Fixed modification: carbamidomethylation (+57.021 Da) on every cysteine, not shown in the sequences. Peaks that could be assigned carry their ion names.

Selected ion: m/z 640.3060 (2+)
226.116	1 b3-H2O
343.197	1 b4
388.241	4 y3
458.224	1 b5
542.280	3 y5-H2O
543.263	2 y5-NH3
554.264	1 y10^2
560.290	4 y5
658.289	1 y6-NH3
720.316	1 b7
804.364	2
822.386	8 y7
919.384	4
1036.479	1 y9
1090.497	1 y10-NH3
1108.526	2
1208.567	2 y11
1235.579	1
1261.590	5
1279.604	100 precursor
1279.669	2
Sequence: ATAVDFDGDGRR - firm
Formula: C52H82N18O20; Calculated mass: 1278.5953 Da; Precursor error: +1.7 ppm; Protein's organism: Caulobacter vibrioides; Stretches of unproven order: F6-D7, G8-D9, G10-R12

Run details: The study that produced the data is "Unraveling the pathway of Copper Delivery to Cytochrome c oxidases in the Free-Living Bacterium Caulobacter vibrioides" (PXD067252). Sample: Caulobacter vibrioides NA1000. Experimental condition: strain: NA1000; material: whole cells. Proteins were digested with trypsin. Mass spectrometer: timsTOF Pro.